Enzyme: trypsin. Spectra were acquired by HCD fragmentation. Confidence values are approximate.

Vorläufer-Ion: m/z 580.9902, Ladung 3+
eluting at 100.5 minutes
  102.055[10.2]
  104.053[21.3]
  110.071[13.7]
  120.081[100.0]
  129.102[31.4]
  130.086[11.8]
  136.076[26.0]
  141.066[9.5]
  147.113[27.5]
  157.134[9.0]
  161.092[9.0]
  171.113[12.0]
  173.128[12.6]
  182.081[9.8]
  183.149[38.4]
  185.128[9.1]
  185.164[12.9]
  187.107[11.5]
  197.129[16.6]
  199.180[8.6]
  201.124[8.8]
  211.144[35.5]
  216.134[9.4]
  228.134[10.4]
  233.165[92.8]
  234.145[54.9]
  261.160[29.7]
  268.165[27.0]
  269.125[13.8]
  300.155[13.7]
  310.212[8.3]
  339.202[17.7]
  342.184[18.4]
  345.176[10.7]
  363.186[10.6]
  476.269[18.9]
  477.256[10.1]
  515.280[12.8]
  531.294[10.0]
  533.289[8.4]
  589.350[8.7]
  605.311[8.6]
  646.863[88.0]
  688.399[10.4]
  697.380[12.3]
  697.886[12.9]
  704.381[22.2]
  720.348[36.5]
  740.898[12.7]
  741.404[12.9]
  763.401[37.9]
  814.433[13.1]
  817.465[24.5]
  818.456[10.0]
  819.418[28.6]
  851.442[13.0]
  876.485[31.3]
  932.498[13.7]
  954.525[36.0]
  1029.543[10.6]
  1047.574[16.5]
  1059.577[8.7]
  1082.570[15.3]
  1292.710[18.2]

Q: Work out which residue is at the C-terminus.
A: Lysine, i.e. K.

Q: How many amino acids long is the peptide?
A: Length: 15 residues.

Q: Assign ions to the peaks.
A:
ion	m/z
y1	147.11
y2	234.15
y3	363.19
y4	476.27
y5	605.31
y6	704.38
y7	817.47
y8	954.53
y9	1082.57
y11	1292.71
y11++	646.86
y12++	697.38
y13++	740.90
y14++	814.43
b2	261.16
y1-H2O	129.10
y1-NH3	130.09
y2-H2O	216.13
y3-H2O	345.18
y9-NH3++	533.29
a2	233.17
int. PL-CO	183.15
int. PL	211.14
int. PLQ	339.20
Imm-E	102.06
Imm-H	110.07
Imm-F	120.08
y12++ 13C	697.89
y13++ 13C	741.40

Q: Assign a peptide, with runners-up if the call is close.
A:
* IFSTPLQHIVELESK, 99%

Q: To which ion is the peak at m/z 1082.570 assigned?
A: Peak at m/z 1082.570, assigned y9: the last 9 residues (QHIVELESK), charge 1+.

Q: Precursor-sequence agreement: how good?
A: The computed m/z is 580.9892; the error is therefore +1.7 ppm.

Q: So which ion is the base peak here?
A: The ion Imm-F accounts for m/z 120.081: the immonium ion of phenylalanine.